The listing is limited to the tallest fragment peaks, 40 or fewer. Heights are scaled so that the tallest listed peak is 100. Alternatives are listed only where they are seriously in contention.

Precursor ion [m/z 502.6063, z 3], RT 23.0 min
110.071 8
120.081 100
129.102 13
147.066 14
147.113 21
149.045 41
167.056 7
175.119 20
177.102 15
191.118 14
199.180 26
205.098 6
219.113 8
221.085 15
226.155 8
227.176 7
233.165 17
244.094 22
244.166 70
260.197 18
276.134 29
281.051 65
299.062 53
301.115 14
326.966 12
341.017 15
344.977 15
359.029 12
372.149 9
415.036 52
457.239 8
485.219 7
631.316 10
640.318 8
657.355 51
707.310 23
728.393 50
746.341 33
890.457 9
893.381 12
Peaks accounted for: nothing assigned
Suggested sequence: no reliable match
Observed mass: 1504.797 Da

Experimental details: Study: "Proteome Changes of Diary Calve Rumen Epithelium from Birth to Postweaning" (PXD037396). The sample was sourced from Bos taurus. Conditions of this sample: strain: Holstein; material: rumen epithelium. The peptides come from proteins digested with trypsin. Mass spectrometer Q Exactive HF, fragmentation HCD.